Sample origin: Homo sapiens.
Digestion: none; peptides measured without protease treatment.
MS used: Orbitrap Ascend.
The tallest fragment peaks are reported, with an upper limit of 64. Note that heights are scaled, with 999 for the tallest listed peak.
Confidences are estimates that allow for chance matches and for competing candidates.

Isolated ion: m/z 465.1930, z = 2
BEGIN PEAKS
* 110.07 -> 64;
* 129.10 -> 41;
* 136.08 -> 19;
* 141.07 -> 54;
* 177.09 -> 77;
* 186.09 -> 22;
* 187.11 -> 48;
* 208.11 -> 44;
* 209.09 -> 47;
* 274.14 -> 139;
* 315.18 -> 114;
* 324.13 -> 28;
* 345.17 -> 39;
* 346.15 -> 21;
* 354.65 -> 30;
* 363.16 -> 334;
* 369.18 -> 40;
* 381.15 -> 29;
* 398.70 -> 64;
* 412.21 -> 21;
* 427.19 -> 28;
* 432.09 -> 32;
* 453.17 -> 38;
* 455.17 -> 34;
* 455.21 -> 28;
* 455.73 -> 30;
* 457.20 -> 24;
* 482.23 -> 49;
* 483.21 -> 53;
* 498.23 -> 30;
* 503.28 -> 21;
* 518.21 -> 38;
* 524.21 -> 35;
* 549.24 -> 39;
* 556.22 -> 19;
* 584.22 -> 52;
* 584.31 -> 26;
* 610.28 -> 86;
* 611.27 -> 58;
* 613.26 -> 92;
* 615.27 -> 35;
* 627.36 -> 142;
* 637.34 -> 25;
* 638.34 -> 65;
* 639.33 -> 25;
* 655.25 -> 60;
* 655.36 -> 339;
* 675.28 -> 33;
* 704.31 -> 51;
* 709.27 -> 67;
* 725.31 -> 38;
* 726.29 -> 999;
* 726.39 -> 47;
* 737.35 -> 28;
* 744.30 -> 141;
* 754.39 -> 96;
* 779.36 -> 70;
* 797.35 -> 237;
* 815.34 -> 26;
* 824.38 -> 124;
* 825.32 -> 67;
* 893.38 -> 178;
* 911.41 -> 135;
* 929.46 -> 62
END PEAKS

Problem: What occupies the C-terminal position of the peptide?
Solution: The residue is alanine (A).

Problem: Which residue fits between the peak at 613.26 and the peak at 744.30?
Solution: Gap of 131.04 observed, consistent with residue mass 131.04 for methionine (M).

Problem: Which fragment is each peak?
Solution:
* 726.29 = y7-H2O
* 744.30 = y7
* 613.26 = y6
* 110.07 = immonium H
* 453.17 = internal-DAHE
* 455.17 = internal-MDAH
* 498.23 = y5
* 324.13 = internal-DAH
* 427.19 = y4
* 815.34 = y8
* 186.09 = b2

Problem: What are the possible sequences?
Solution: NAMDAHEAA (99%)

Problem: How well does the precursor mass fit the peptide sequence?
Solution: +0.6 ppm, based on a calculated m/z of 465.1927.

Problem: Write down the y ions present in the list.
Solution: y4, y5, y6, y7 and y8.

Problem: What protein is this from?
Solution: MAU2 chromatid cohesion factor homolog (MAU2, Q9Y6X3), residues 554 to 562.